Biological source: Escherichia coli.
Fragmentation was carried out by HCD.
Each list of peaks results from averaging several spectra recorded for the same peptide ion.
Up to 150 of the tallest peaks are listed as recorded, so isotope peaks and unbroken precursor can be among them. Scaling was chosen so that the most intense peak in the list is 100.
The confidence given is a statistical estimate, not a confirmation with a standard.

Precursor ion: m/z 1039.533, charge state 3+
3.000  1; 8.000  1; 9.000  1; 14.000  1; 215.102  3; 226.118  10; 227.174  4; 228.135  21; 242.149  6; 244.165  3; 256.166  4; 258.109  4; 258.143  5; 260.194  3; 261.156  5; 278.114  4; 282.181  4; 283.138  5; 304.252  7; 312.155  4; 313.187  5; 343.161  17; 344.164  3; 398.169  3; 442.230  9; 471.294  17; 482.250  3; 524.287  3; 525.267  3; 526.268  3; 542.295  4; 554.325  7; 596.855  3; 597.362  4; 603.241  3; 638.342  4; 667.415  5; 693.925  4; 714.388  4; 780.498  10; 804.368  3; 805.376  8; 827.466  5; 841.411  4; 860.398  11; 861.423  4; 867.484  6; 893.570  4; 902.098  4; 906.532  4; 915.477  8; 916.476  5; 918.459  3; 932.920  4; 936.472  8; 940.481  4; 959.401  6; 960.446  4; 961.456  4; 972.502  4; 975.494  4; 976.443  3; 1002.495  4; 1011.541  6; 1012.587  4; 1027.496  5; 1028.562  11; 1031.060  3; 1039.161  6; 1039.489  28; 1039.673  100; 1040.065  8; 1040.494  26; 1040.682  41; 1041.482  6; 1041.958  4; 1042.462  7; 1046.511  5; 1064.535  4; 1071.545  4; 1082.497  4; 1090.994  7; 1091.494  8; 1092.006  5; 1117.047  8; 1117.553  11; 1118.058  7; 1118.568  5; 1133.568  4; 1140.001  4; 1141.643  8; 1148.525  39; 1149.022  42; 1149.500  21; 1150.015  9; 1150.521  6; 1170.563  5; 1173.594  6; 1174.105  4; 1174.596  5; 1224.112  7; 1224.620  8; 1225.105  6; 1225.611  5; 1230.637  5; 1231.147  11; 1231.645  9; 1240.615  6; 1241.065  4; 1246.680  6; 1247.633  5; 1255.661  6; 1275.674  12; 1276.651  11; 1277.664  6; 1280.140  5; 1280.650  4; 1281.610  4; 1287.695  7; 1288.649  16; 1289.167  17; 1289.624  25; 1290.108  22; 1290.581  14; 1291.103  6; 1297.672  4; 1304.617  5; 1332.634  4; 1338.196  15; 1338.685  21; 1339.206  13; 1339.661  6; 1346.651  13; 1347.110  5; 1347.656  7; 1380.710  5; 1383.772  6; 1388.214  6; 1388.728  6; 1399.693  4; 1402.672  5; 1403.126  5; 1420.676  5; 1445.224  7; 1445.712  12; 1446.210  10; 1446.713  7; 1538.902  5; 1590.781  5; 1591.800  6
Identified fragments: 228.135 -> b(2), 282.181 -> LAP internal, 283.138 -> APN internal, 343.161 -> b(3), 344.164 -> b(3) M+1, 442.230 -> b(4), 524.287 -> b(5)-NH3, 638.342 -> y(11)²⁺, 936.472 -> y(8), 972.502 -> y(17)²⁺, 1027.496 -> b(9)-NH3, 1028.562 -> y(18)-NH3²⁺, 1064.535 -> y(9), 1117.047 -> y(19)²⁺, 1117.553 -> y(19)²⁺ M+1, 1118.058 -> y(19)²⁺ M+2, 1118.568 -> y(19)²⁺ M+3, 1173.594 -> y(20)²⁺, 1174.105 -> y(20)²⁺ M+1, 1174.596 -> y(20)²⁺ M+2, 1224.112 -> y(21)²⁺, 1224.620 -> y(21)²⁺ M+1, 1225.105 -> y(21)²⁺ M+2, 1225.611 -> y(21)²⁺ M+3, 1275.674 -> y(11), 1280.140 -> y(22)-NH3²⁺, 1280.650 -> y(22)-NH3²⁺ M+1, 1288.649 -> y(22)²⁺, 1289.167 -> y(22)²⁺ M+1, 1338.196 -> y(23)²⁺, 1338.685 -> y(23)²⁺ M+1, 1339.206 -> y(23)²⁺ M+2, 1346.651 -> y(12), 1347.656 -> y(12) M+1, 1399.693 -> b(12), 1445.224 -> y(25)²⁺, 1445.712 -> y(25)²⁺ M+1, 1446.210 -> y(25)²⁺ M+2, 1446.713 -> y(25)²⁺ M+3
Top candidate: NLDVVETIC(cam)ELLEELAPNKPHGVAHYR (90%)
Chemical formula: C137H218N38O43S | Theoretical neutral mass: 3115.5761 Da | Explained intensity: 28% | Species: Escherichia coli | Order taken from the database: N1-L2, C9-E10, E13-L15, P17-N18, P20-R27